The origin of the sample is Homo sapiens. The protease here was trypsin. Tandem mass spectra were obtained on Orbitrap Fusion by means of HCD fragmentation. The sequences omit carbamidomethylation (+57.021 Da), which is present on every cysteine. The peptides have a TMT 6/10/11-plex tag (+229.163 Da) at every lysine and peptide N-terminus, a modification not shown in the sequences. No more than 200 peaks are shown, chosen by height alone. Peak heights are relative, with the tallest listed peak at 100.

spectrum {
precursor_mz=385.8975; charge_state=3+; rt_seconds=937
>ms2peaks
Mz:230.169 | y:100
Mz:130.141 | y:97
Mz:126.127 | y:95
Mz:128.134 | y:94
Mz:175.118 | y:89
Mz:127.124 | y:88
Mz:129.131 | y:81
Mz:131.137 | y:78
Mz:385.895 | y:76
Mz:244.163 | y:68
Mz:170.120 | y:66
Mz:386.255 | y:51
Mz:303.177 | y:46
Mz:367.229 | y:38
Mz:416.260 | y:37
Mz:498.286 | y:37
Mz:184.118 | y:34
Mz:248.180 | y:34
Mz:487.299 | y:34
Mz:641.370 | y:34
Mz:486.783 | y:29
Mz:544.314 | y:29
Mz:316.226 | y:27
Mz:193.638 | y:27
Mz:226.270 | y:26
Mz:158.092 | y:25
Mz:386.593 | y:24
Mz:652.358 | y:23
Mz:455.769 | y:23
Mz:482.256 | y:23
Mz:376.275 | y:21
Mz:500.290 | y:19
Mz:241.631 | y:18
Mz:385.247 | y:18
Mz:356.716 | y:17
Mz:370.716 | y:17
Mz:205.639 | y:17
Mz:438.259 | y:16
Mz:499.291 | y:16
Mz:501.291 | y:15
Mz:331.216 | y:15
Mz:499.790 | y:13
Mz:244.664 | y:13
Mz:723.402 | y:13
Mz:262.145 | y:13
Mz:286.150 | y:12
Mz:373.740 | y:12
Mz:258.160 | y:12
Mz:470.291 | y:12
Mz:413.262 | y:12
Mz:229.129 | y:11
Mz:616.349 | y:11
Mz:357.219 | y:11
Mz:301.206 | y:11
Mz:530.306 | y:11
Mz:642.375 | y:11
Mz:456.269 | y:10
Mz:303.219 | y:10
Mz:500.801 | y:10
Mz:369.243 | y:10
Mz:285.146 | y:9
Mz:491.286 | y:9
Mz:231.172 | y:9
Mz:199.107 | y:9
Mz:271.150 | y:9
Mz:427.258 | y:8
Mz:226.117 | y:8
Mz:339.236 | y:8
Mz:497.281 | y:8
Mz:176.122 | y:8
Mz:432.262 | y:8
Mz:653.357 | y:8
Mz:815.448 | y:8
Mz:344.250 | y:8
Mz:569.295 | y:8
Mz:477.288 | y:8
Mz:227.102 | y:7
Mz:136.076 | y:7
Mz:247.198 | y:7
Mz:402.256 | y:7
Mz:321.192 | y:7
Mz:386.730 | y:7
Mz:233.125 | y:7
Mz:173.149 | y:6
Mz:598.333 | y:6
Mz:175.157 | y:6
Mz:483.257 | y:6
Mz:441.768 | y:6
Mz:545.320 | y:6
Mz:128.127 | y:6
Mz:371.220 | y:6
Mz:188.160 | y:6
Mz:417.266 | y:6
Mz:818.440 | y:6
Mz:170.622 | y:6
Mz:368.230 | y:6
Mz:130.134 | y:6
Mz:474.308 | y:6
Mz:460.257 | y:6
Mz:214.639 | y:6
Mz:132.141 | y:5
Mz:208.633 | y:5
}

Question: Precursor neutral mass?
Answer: Using (m/z − 1.00728) × 3, the mass is 1154.671 Da.

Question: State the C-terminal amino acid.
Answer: Arginine (R).

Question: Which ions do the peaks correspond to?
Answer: y1 +R 175.118; y3 +GA 303.177; y4 +L 416.260; y4(2+) 208.633; y5 +A 487.299; y6 +G 544.314; y7 +P 641.370; y7(2+) 321.192; b1(2+) +R 193.638; b2(2+) +E 258.160; b5(2+) +PGA 370.716; b6(2+) +L 427.258; b7(2+) +G 455.769; b8(2+) +A 491.286; y1-NH3 158.092; y2-NH3 229.129; y3-NH3 286.150; b2-NH3 498.286; b4-NH3 652.358; b5-NH3 723.402; parent(3+) 385.895; PGA internal 226.117; intact tag 230.169; tag reporter 126.127; tag reporter 127.124; tag reporter 128.127; tag reporter 128.134; tag reporter 129.131; tag reporter 130.134; tag reporter 130.141; tag reporter 131.137; tag reporter 13C 132.141; y1 13C 176.122; intact tag 13C 231.172; b5(2+) 13C 371.220; y4 13C 417.266; b7(2+) 13C 456.269; b2-NH3 13C 499.291; y6 13C 545.320; y7 13C 642.375; b4-NH3 13C 653.357

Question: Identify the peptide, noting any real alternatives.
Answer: REPGALGAR [0.99]